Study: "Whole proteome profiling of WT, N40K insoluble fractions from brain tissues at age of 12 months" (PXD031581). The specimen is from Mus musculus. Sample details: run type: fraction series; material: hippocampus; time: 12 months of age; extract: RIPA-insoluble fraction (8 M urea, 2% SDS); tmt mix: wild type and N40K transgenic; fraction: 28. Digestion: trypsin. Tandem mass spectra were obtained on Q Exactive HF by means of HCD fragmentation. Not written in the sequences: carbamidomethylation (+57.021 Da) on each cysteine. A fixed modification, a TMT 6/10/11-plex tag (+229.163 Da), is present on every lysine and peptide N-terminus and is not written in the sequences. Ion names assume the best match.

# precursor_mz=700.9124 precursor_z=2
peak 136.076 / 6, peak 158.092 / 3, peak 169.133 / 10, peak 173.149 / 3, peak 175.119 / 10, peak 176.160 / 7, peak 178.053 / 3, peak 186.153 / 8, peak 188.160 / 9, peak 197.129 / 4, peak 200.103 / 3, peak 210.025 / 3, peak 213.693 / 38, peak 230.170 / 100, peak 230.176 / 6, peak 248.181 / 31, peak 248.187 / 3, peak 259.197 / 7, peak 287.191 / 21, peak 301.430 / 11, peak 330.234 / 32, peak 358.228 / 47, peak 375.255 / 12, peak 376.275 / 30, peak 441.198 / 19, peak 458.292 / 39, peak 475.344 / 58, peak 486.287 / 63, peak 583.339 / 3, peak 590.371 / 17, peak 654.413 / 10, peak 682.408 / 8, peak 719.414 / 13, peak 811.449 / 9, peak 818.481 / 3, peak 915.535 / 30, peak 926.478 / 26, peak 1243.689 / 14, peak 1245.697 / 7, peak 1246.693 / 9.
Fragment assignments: y1 at 376.275; y2 at 475.344; y3 at 590.371; y4 at 719.414; y5 at 818.481; y6 at 915.535; b1 at 287.191; b2 at 358.228; b3 at 486.287; b4 at 583.339; b5 at 682.408; b6 at 811.449; b7 at 926.478; a1 at 259.197; a2 at 330.234; a3 at 458.292; a5 at 654.413; internal-PV-CO at 169.133; internal-PV at 197.129; internal-AQ at 200.103; internal-PVED at 441.198; cleaved tag at 230.170
Match: GAQPVEDVK
ID confidence: 99%
Molecular formula: C56[13C]8H107N13[15N]2O19
Calculated mass: 1399.8077 Da
Mass error: +1.8 ppm
Explained intensity: 75%
Cleavages seen: 8 of 8
Order taken from the database: none